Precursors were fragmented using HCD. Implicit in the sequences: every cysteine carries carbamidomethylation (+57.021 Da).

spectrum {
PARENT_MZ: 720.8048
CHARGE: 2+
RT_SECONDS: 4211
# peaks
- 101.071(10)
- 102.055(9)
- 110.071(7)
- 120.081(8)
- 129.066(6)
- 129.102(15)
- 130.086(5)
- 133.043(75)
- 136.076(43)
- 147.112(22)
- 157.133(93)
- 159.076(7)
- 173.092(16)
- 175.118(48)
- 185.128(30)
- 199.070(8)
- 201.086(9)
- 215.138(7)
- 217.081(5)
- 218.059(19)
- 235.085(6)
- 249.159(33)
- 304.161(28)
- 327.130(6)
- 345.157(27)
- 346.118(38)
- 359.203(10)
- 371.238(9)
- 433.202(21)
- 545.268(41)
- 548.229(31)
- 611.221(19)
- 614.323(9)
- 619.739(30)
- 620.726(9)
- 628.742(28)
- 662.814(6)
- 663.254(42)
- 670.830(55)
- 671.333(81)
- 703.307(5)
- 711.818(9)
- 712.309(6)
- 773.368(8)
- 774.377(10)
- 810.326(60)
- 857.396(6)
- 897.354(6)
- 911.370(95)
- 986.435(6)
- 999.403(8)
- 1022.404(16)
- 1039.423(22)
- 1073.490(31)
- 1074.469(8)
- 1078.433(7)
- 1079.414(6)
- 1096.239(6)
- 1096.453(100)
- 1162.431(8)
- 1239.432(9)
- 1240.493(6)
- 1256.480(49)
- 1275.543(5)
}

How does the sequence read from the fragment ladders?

Precursor m/z 720.8048 at 2+ works out to 1439.595 Da neutral mass.

y series, read from the C-terminus, starting from water plus a proton (19.018):
y1 175.118: +156.100 = R
y2 304.161: +129.043 = E
y3 433.202: +129.041 = E
y4 548.229: +115.027 = D
y5 663.254: +115.025 = D
y6 810.326: +147.072 = F
y7 911.370: +101.044 = T
y8 1039.423: +128.053 = Q
y9 1096.453: +57.030 = G
y10 1256.480: +160.027 = C(+57.02)
Gap from the last y ion to MH+: 184.12 = a gap that fits A + L/I (order open)

From the N-terminus, the b series, with one proton (1.007) as its origin:
b2 185.128: +184.121 = a gap that fits A + L/I (order open)
b3 345.157: +160.029 = C(+57.02)

Combined: [184.121 Da]CGQTFDDEER. These steps give only the mass of each gap.

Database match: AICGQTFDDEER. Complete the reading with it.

AI accounts for the 184.121 gap (calc. 184.121).
Total: 1439.599 Da calculated, 1439.595 Da from the precursor.

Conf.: 0.99
What each peak is: 1096.453 [y9]; 911.370 [y7]; 157.133 [a2]; 133.043 [C(cam) immonium]; 810.326 [y6]; 1256.480 [y10]; 175.118 [y1]; 663.254 [y5]; 346.118 [int. CGQ]; 548.229 [y4]; 185.128 [b2]; 619.739 [y10-H2O++]; 304.161 [y2]; 628.742 [y10++]; 345.157 [b3]; 1039.423 [y8]; 433.202 [y3]; 218.059 [int. CG]; 1022.404 [y8-NH3]; 101.071 [Q immonium]; 102.055 [E immonium]; 120.081 [F immonium]; 1078.433 [y9-H2O]; 1079.414 [y9-NH3]